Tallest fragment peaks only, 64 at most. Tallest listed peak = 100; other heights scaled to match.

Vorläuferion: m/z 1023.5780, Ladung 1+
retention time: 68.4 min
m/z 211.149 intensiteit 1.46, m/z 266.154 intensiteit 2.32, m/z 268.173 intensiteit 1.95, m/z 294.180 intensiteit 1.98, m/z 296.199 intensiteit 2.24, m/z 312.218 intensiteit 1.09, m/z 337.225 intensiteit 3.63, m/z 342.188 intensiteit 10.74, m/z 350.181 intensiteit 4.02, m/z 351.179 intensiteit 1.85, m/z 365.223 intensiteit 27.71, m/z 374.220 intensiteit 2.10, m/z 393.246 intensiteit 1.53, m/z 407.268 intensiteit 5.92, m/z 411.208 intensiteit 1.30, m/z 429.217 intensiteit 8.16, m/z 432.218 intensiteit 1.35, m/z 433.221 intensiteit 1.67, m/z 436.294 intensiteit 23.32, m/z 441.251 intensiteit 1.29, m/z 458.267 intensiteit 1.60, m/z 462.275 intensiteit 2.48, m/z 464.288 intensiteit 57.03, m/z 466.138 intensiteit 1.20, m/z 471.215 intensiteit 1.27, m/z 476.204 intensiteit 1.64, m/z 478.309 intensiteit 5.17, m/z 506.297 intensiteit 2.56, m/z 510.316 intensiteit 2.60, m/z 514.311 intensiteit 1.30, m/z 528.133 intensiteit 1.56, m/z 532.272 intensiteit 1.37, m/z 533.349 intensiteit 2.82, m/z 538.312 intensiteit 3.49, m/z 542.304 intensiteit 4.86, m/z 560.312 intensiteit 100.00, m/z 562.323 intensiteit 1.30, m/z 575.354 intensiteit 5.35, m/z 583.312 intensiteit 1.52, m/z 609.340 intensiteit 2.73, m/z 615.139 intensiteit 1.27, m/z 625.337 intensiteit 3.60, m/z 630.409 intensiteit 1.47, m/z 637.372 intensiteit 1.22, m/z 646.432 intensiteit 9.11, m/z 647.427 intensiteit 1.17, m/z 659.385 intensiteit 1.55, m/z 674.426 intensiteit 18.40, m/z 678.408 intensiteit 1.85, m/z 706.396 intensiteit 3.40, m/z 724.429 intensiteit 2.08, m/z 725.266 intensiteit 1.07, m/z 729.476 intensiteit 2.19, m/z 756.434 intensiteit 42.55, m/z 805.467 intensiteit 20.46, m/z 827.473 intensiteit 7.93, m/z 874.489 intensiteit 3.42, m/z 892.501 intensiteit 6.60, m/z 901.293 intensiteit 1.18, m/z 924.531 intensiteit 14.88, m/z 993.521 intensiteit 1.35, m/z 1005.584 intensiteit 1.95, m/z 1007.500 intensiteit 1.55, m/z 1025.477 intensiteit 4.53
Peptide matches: {"VPAPVPLMSL": "90%"}
Modified residues: none
Molecular formula: C48H82N10O12S
Calculated monoisotopic mass: 1022.5834 Da
Bond coverage: 8 of 9
Source protein: Serine/arginine repetitive matrix protein 2 (SRRM2, Q9UQ35)
Order taken from the database: P6-L7
Marked peaks: 560.312 [y5], 464.288 [b5], 756.434 [y7], 365.223 [b4], 436.294 [a5], 805.467 [b8], 674.426 [b7], 924.531 [y9], 342.188 [internal PLM], 646.432 [a7], 429.217 [internal PLMS], 827.473 [y8], 892.501 [b9], 407.268 [internal PVPL], 575.354 [internal PAPVPL], 542.304 [y5-H2O], 350.181 [y3], 337.225 [a4], 625.337 [internal PVPLMS], 538.312 [internal PVPLM], 874.489 [b9-H2O], 462.275 [internal PAPVP], 266.154 [internal PAP], 294.180 [internal PVP], 268.173 [b3], 1005.584 [parent-H2O], 351.179 [y3 iso1], 659.385 [y6], 211.149 [internal PL], 441.251 [internal VPLM], 647.427 [a7 iso1]

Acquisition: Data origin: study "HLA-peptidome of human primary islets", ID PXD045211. This sample is of Homo sapiens origin. The study asks how interferon-alpha changes the HLA class I peptide repertoire presented by pancreatic beta cells, relevant to type 1 diabetes. This dataset holds the validation arm: HLA-I-bound peptides eluted from untreated primary human islet preparations from two non-diabetic donors, each injected twice. The peptides were measured without protease digestion. For these measurements the instrument was timsTOF SCP.